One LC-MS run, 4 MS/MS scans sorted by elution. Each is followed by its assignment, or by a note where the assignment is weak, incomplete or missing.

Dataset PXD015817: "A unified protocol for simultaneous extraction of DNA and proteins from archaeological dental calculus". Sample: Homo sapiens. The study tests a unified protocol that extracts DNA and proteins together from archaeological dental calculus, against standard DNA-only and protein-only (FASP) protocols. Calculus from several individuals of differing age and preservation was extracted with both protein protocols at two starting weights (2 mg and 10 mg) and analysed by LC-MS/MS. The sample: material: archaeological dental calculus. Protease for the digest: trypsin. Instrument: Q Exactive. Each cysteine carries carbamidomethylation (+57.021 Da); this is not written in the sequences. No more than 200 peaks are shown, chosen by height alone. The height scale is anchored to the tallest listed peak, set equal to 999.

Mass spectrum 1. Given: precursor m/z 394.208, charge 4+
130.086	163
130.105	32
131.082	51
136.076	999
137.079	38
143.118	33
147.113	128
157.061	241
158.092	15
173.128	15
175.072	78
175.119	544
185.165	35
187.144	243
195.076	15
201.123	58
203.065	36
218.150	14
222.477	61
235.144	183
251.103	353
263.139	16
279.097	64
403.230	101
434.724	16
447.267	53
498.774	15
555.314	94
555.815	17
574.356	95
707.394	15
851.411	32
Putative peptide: SN(deam)YVLKGHRDVQ(deam)R (98%)
Modifications: deamidation on N2 and deamidation on Q12 | Intensity explained: 68%
Peaks accounted for:
136.076,imm. Y
175.119,y1
251.103,internal N(deam)Y-CO
235.144,internal YV-CO
403.230,y3
555.314,y9²⁺
175.072,a2
279.097,internal N(deam)Y
137.079,imm. Y M+1
203.065,b2
851.411,y7-NH3
555.815,y9²⁺ M+1
434.724,y7²⁺
263.139,internal YV
158.092,y1-NH3
498.774,y8²⁺

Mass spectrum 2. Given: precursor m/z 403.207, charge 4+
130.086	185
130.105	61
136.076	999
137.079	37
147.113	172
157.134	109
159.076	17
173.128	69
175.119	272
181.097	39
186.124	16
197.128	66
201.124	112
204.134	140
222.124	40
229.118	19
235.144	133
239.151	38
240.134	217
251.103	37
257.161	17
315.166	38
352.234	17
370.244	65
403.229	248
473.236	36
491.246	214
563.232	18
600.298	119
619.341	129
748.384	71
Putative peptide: KQIN(deam)DYVEKGTQ(deam)GK (95%)
Modifications: deamidation on N4 and deamidation on Q12 | Intensity explained: 71%
Peaks accounted for:
136.076,imm. Y
240.134,b2-NH3
491.246,y5
130.086,y1-NH3
147.113,y1
204.134,y2
619.341,y6
600.298,b5
201.124,internal IN(deam)-CO
748.384,y7
370.244,b3
315.166,y3-H2O
239.151,b2-H2O
137.079,imm. Y M+1
473.236,y5-H2O
229.118,internal IN(deam)
352.234,b3-H2O
257.161,b2
159.076,internal GT
186.124,y2-H2O

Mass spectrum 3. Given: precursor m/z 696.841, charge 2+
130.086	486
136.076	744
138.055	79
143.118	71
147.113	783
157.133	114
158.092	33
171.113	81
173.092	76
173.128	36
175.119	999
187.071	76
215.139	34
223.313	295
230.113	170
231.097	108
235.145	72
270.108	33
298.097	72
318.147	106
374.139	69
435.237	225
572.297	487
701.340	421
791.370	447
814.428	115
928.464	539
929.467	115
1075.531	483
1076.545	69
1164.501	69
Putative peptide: LGM(ox)FNIQ(deam)HCKK (99%)
Modifications: oxidation on M3 and deamidation on Q7 | Intensity explained: 53%
Peaks accounted for:
147.113,y1
928.464,y7
572.297,y4
130.086,y1-NH3
1075.531,y8
701.340,y5
435.237,y3
929.467,y7 M+1
814.428,y6
318.147,b3
171.113,b2
298.097,internal HC
143.118,a2

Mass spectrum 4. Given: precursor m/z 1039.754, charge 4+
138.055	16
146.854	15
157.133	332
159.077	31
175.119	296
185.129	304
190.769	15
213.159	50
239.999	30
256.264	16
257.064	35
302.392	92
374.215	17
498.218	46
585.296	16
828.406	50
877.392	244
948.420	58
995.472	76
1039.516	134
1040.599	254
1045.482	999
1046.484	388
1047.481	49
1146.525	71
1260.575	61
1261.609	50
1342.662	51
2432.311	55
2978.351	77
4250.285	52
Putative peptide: ALASECAQHLSLPLRYVVVSHTAGSSCNTPASCQQQAR selected as M+1 (60%); or other (40%)
Peaks accounted for:
1045.482,y9
1046.484,y9 M+1
157.133,a2
185.129,b2
175.119,y1
877.392,y7
1146.525,y10
1260.575,y11
948.420,y8
1047.481,y9 M+2
159.077,internal AS
374.215,y3